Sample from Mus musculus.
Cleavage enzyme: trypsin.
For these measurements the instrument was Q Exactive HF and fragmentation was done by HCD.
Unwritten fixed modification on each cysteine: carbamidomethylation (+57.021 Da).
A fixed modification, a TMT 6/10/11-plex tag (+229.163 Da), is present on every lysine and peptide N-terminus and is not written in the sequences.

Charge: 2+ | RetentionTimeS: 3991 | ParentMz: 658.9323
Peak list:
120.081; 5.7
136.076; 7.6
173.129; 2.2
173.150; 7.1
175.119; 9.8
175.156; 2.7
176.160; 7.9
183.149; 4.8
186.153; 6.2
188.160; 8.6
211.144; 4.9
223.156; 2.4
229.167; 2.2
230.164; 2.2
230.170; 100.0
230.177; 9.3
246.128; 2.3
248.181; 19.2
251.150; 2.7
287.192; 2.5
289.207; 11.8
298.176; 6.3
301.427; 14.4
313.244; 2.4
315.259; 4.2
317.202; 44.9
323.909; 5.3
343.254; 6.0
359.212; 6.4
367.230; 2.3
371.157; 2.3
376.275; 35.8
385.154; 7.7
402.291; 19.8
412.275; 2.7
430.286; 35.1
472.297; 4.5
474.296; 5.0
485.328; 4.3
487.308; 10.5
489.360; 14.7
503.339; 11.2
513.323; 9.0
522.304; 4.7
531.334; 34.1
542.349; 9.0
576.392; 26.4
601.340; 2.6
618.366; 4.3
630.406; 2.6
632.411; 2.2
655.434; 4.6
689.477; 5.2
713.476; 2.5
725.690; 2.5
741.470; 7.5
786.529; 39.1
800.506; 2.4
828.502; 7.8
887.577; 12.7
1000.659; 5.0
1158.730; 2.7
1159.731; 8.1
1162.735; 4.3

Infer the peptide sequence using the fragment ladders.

Precursor m/z 658.9323, charge 2+, neutral mass 1315.850 Da.

y ladder from the C-terminus, baseline water + proton = 19.018:
y1 376.275: +357.257 = K(+229.16)
y2 489.360: +113.085 = L/I
y3 576.392: +87.032 = S
y4 689.477: +113.085 = L/I
y5 786.529: +97.052 = P
y6 887.577: +101.048 = T
y7 1000.659: +113.082 = L/I
Taking the last y ion from MH+ leaves 316.20 = S with the terminal +229.16

Here is the b series, read from the N-terminus and starting from a proton (1.007):
b1 317.202: +316.195 = S with the terminal +229.16
b2 430.286: +113.084 = L/I
b3 531.334: +101.048 = T
b5 741.470: +210.136 = a gap that fits L/I + P (order open)
b6 828.502: +87.032 = S
Going from the last b ion to the whole peptide (MH+ minus water): 470.34 = a gap that fits K(+229.16) + L/I (order open)

The peptide in the match is SLTPLSLK, at 1315.848 Da by calculation. Telling L from I takes more than these masses.

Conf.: 99%
Annotated peaks:
int. PL-CO 183.149
int. PL 211.144
whole tag 230.170
a1 289.207
int. PLS 298.176
b1 317.202
y1 376.275
a2 402.291
b2-H2O 412.275
b2 430.286
y2 489.360
a3 503.339
b3-H2O 513.323
b3 531.334
y3 576.392
y4 689.477
a5 713.476
b5 741.470
y5 786.529
a6 800.506
b6 828.502
y6 887.577
y7 1000.659